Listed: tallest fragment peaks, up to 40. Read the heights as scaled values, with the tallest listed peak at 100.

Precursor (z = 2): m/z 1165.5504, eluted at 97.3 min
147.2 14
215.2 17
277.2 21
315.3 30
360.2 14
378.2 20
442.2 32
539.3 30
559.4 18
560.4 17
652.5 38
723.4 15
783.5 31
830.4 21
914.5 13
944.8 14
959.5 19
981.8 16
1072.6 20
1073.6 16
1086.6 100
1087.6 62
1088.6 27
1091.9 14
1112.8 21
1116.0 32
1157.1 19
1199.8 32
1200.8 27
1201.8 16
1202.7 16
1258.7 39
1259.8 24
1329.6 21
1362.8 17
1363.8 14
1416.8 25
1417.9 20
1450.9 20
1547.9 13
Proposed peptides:
1. (+26)-MGINPIMMSAGELESGNAGEPAK (85%)
Calculated monoisotopic mass: 2329.0752 Da
Share of listed intensity explained: 42%
Cleavages seen: 12 of 22
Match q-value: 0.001
Precursor neutral mass: 2329.086 Da
Labelled peaks:
147.2 → y1
215.2 → b2
315.3 → y3
442.2 → b4
539.3 → b5
652.5 → b6
783.5 → b7
830.4 → y9
914.5 → b8
959.5 → y10
1072.6 → b10 or y11
1258.7 → y13
1259.8 → y13 isotope
1329.6 → y14
1416.8 → y15
1417.9 → y15 isotope
1547.9 → y16

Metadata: The biological source of the sample is Arabidopsis thaliana. The sample: material: seedlings; time: 10 days old. The protease here was trypsin. The instrument in this experiment was Orbitrap Fusion. Fragment masses are of low resolution, good to about 0.5 m/z.